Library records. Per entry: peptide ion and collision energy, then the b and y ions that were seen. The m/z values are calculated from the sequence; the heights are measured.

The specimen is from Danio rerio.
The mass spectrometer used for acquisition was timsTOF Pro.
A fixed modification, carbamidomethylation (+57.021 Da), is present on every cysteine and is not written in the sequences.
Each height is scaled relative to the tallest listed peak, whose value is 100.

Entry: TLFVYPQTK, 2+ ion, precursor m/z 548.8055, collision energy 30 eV
* 215.139|26.2 (b2)
* 248.160|22.0 (y2)
* 362.207|17.8 (b3)
* 376.219|22.6 (y3)
* 461.276|10.5 (b4)
* 473.272|100.0 (y4)
* 636.335|79.8 (y5)
* 735.404|21.4 (y6)
* 882.472|34.3 (y7)

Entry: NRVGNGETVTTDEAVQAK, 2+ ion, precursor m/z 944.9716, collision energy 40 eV
* 346.208|40.6 (y3)
* 370.220|100.0 (b3)
* 445.277|23.4 (y4)
* 516.314|31.2 (y5)
* 598.306|73.4 (b6)
* 645.357|65.6 (y6)
* 760.384|57.8 (y7)
* 828.396|37.5 (b8)
* 1129.560|35.9 (b11)
* 1244.587|59.4 (b12)

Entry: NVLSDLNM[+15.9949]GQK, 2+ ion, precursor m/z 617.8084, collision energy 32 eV
* 214.119|27.8 (b2)
* 327.203|45.4 (b3)
* 332.193|13.4 (y3)
* 414.235|10.3 (b4)
* 479.228|13.4 (y4)
* 529.262|33.0 (b5)
* 593.271|24.7 (y5)
* 642.346|43.3 (b6)
* 706.355|25.8 (y6)
* 756.389|9.3 (b7)
* 821.382|43.3 (y7)
* 908.414|100.0 (y8)
* 1021.498|39.2 (y9)
* 1120.567|9.3 (y10)

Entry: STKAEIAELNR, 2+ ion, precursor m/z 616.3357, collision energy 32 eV
* 289.162|18.3 (y2)
* 317.182|14.1 (b3)
* 388.219|29.7 (b4)
* 402.246|13.6 (y3)
* 517.262|43.9 (b5)
* 531.289|27.4 (y4)
* 602.326|92.8 (y5)
* 630.346|19.0 (b6)
* 701.383|6.8 (b7)
* 715.410|80.6 (y6)
* 830.425|1.4 (b8)
* 844.452|100.0 (y7)
* 915.489|9.8 (y8)
* 943.509|3.6 (b9)
* 1043.584|16.7 (y9)

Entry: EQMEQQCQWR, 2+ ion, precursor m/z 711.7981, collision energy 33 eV
* 258.108|61.2 (b2)
* 361.198|98.8 (y2)
* 389.149|67.0 (b3)
* 489.257|41.2 (y3)
* 518.192|27.1 (b4)
* 646.250|15.3 (b5)
* 649.287|43.5 (y4)
* 774.309|55.3 (b6)
* 777.346|61.2 (y5)
* 905.405|44.7 (y6)
* 1034.447|47.1 (y7)
* 1062.398|35.3 (b8)
* 1165.488|100.0 (y8)

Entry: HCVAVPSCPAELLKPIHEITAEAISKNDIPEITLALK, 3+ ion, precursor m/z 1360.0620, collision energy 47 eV
* 298.097|100.0 (b2)
* 397.165|66.2 (b3)
* 444.318|33.8 (y4)
* 468.202|100.0 (b4)
* 545.366|16.2 (y5)
* 567.271|98.5 (b5)
* 658.450|54.4 (y6)
* 664.324|36.8 (b6)
* 721.417|83.8 (y13 2+)
* 884.545|77.9 (y8)
* 911.386|16.2 (b8)
* 997.629|13.2 (y9)
* 1112.656|36.8 (y10)
* 1153.634|50.0 (y21 2+)
* 1208.519|29.4 (b11)
* 1226.699|42.7 (y11)
* 1227.119|95.6 (b22 2+)
* 1319.180|16.2 (b24 2+)
* 1354.794|61.8 (y12)
* 1362.696|29.4 (b25 2+)

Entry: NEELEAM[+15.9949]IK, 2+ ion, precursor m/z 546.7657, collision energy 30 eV
* 244.093|82.6 (b2)
* 260.197|8.3 (y2)
* 373.135|31.2 (b3)
* 407.232|7.6 (y3)
* 478.269|49.3 (y4)
* 486.219|19.4 (b4)
* 607.312|100.0 (y5)
* 615.262|16.0 (b5)
* 686.299|25.7 (b6)
* 720.396|45.1 (y6)
* 849.439|35.4 (y7)
* 978.481|13.9 (y8)

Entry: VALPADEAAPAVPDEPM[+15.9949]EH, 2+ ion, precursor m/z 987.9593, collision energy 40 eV
* 284.197|44.9 (b3)
* 381.250|44.9 (b4)
* 529.208|20.4 (y4)
* 567.314|44.9 (b6)
* 658.250|24.5 (y5)
* 696.356|38.8 (b7)
* 767.393|44.9 (b8)
* 838.430|51.0 (b9)
* 870.330|89.8 (y7)
* 935.483|44.9 (b10)
* 969.398|40.8 (y8)
* 1006.520|28.6 (b11)
* 1105.589|100.0 (b12)
* 1137.488|67.3 (y10)
* 1523.632|18.4 (y14)

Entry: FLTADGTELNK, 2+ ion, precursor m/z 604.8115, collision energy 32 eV
* 261.156|53.8 (y2)
* 261.160|51.9 (b2)
* 362.207|54.7 (b3)
* 374.240|25.5 (y3)
* 503.282|17.9 (y4)
* 548.271|48.1 (b5)
* 604.330|34.0 (y5)
* 605.293|76.4 (b6)
* 661.352|39.6 (y6)
* 776.378|40.6 (y7)
* 835.383|18.9 (b8)
* 847.416|48.1 (y8)
* 948.463|69.8 (y9)
* 948.467|100.0 (b9)
* 1061.547|23.6 (y10)

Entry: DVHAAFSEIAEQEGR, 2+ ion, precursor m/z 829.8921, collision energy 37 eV
* 352.162|20.9 (b3)
* 361.183|24.4 (y3)
* 423.199|100.0 (b4)
* 489.242|40.0 (y4)
* 494.236|20.0 (b5)
* 618.284|27.0 (y5)
* 641.304|25.2 (b6)
* 689.321|33.9 (y6)
* 728.336|24.4 (b7)
* 802.405|24.4 (y7)
* 857.379|8.7 (b8)
* 931.448|17.4 (y8)
* 1018.480|40.9 (y9)
* 1041.500|18.3 (b10)
* 1165.548|9.6 (y10)
* 1170.543|41.7 (b11)
* 1236.585|7.8 (y11)

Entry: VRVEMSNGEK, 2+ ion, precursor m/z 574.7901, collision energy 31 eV
* 256.177|43.6 (b2)
* 276.155|36.8 (y2)
* 333.177|100.0 (y3)
* 355.245|31.3 (b3)
* 447.220|25.8 (y4)
* 484.288|82.8 (b4)
* 534.252|31.9 (y5)
* 615.328|30.7 (b5)
* 665.292|17.8 (y6)
* 702.360|49.1 (b6)
* 794.335|8.0 (y7)
* 816.403|56.4 (b7)
* 873.425|69.9 (b8)
* 893.403|31.3 (y8)
* 1002.467|19.6 (b9)

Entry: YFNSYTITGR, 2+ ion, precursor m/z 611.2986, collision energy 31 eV
* 311.139|35.2 (b2)
* 333.188|90.7 (y3)
* 446.272|16.7 (y4)
* 547.320|100.0 (y5)
* 710.383|37.0 (y6)
* 797.415|98.1 (y7)
* 911.458|70.4 (y8)
* 1058.526|37.0 (y9)